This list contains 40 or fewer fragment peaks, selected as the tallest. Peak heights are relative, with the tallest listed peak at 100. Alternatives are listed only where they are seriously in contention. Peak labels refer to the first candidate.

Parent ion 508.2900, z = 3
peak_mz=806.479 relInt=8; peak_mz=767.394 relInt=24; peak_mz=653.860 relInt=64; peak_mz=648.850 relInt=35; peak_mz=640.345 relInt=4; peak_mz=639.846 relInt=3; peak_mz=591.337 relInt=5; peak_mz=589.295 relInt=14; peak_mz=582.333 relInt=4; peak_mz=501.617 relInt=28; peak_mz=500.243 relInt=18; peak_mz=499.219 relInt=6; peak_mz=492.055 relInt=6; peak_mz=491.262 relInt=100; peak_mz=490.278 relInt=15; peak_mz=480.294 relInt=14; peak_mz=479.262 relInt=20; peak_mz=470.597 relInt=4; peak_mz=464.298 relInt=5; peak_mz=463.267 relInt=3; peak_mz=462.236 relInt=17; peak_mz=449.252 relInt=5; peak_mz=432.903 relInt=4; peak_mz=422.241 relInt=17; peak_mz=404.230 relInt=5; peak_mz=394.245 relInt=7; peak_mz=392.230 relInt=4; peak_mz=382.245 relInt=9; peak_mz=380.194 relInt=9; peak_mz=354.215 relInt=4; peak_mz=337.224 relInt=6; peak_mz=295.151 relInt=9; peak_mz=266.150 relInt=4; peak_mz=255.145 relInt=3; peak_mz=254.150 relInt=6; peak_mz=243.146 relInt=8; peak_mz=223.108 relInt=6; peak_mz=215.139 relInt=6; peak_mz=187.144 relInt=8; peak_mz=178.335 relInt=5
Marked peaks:
589.295  y(5)
295.151  y(5)++
591.337  y(10)++
648.850  y(11)++
432.903  y(11)+++
470.597  y(12)+++
479.262  b(4)
806.479  b(7)
582.333  y(10)-H2O++
639.846  y(11)-H2O++
640.345  y(11)-H2O++ M+1
Peptide: LIDHTLLKPESTR [strong]
PTMs: none | Formula: C67H115N19O21 | Monoisotopic mass: 1521.8515 Da | Precursor error: -2.2 ppm | Share of listed intensity explained: 21% | Source protein: Deoxyribose-phosphate aldolase 2 (deoC2, P61084) | Protein's organism: Staphylococcus aureus | Neutral mass: 1521.848 Da | Order not fixed by the main ion series: T5-L7, P9-R13

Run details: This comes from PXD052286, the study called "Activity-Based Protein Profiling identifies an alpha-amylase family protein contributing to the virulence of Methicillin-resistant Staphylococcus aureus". Species: Staphylococcus aureus. Experimental condition: strain: USA300 JE2; material: cells; medium: tryptic soy agar with 100 mM MgCl2; time: 24 h growth; extract: streptavidin enrichment of probe-labelled proteins. enzyme=trypsin. The instrument in this experiment was LTQ Orbitrap; ions were fragmented by CID.